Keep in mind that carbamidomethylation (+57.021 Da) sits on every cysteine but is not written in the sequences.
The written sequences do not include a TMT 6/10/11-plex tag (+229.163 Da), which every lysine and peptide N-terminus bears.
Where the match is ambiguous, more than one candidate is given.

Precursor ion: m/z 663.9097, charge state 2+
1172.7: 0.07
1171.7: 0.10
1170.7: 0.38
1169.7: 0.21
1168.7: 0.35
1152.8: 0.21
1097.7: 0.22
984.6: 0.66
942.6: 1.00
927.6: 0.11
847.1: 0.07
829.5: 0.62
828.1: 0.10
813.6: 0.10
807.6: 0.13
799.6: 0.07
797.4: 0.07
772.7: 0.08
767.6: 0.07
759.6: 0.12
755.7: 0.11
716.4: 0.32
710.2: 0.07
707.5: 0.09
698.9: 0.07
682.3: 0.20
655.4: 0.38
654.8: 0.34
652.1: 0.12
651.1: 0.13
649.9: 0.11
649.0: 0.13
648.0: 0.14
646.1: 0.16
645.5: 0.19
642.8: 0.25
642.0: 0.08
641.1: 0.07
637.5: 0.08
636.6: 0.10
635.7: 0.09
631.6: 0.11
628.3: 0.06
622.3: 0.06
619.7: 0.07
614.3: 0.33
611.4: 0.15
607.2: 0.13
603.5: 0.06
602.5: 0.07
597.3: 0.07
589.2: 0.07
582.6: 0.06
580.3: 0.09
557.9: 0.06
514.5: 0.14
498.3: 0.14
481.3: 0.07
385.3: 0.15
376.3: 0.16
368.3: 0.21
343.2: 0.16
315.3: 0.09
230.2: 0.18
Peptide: IGNMALLPIR [99%]
Modified residues: only the fixed ones
Calculated mass: 1325.8056 Da
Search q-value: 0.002
Observed mass: 1325.805 Da
Order not shown by the fragments: P8-I9
Fragment annotation: 385.3 -> y3; 498.3 -> y4; 611.4 -> y5; 682.3 -> y6; 813.6 -> y7; 927.6 -> y8; 984.6 -> y9; 343.2 -> b1; 514.5 -> b3; 645.5 -> b4; 716.4 -> b5; 829.5 -> b6; 942.6 -> b7; 1152.8 -> b9; 368.3 -> y3-NH3; 481.3 -> y4-NH3; 628.3 -> b4-NH3; 315.3 -> a1; 654.8 -> parent-H2O++

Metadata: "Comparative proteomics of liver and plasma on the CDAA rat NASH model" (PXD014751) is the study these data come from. The sample derives from Rattus norvegicus. Recorded for this sample: strain: Han Wistar (RjHan:WI); time: 12 weeks on diet; diet: CDAA and CSAA animals mixed in one TMT plex. The digestion used trypsin. Which instrument and fragmentation? Orbitrap Fusion Lumos and CID. Expect fragment mass errors of up to 0.5 m/z.